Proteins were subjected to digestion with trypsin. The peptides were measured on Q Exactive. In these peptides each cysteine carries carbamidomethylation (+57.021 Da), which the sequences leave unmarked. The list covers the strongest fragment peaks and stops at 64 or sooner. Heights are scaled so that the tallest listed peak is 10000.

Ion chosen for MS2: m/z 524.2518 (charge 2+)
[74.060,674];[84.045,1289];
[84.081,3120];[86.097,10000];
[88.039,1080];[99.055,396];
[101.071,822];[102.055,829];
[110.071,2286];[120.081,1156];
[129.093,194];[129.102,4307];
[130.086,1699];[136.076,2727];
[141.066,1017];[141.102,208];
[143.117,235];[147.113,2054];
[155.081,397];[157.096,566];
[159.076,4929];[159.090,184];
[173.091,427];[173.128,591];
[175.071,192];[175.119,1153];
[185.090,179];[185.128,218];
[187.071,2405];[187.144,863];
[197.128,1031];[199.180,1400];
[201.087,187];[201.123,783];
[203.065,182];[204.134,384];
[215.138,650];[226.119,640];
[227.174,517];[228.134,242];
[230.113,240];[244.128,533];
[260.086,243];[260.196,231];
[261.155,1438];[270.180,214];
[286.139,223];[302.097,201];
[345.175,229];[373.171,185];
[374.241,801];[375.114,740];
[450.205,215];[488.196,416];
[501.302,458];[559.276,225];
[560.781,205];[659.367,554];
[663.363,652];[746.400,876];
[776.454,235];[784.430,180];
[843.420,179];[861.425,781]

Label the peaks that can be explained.
147.113 [y1]; 261.155 [y2]; 374.241 [y3]; 659.367 [y6]; 746.400 [y7]; 861.425 [y8]; 187.071 [b2]; 302.097 [b3]; 129.102 [y1-H2O]; 130.086 [y1-NH3]; 244.128 [y2-NH3]; 843.420 [y8-H2O]; 88.039 [a1]; 159.076 [a2]; 175.071 [int. DS-CO]; 199.180 [int. IL-CO]; 203.065 [int. DS]; 227.174 [int. IL]; 228.134 [int. LN]; 260.086 [int. DSG]; 286.139 [int. GDI]; 373.171 [int. SGDI]; 375.114 [int. DSGD]; 84.081 [imm(K-NH3)]; 86.097 [imm(L/I)]

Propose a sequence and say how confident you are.
DADSGDILNK
Confidence: confident, 99%
Other possibilities: none found

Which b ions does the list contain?
b2 and b3.

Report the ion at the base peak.
The m/z 86.097 peak is imm(L/I), meaning the immonium ion of leucine or isoleucine.